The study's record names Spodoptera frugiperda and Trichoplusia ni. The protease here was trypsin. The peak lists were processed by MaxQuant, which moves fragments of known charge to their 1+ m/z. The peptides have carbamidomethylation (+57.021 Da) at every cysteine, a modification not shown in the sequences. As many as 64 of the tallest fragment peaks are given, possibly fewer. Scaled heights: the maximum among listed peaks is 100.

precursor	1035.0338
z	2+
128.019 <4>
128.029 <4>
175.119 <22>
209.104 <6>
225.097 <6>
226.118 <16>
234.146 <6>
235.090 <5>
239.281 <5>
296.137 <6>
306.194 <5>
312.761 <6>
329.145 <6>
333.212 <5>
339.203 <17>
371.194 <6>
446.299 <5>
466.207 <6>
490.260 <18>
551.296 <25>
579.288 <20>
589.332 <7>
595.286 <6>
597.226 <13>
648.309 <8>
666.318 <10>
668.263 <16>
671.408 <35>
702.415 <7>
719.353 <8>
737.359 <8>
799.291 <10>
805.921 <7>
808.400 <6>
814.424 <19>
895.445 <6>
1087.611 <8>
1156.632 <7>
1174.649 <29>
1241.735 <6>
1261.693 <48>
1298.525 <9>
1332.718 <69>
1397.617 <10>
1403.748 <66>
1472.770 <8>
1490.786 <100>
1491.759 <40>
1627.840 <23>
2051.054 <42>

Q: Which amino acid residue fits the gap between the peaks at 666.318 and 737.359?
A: The peaks are 71.041 apart, matching alanine (A) with residue mass 71.037.

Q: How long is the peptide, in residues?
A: Its length is 21 residues.

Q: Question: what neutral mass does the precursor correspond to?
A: 2068.053 Da, where the mass equals 2 times (m/z − 1.00728).

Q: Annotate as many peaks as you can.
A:
- 175.119: y1
- 209.104: int. AH
- 225.097: int. HS
- 296.137: int. AHS
- 329.145: int. AADA
- 371.194: b4
- 490.260: y4
- 551.296: a6
- 579.288: b6
- 589.332: y5
- 648.309: b7-18
- 666.318: b7
- 702.415: y6
- 719.353: b8-18
- 737.359: b8
- 805.921: y16-17^2
- 808.400: b9
- 814.424: y16^2
- 1087.611: y10
- 1156.632: y11-18
- 1174.649: y11
- 1332.718: y13
- 1403.748: y14
- 1472.770: y15-18
- 1490.786: y15
- 1627.840: y16

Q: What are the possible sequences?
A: IAADAHSAASSGSQLLVLSDR
P(correct): 99%

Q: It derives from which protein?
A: glutamate synthase (NADH) (LOC113502498, A0A7E5WIC2, Trichoplusia ni), residues 620 to 640.

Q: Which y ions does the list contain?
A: y1, y4, y5, y6, y10, y11, y13, y14, y15 and y16.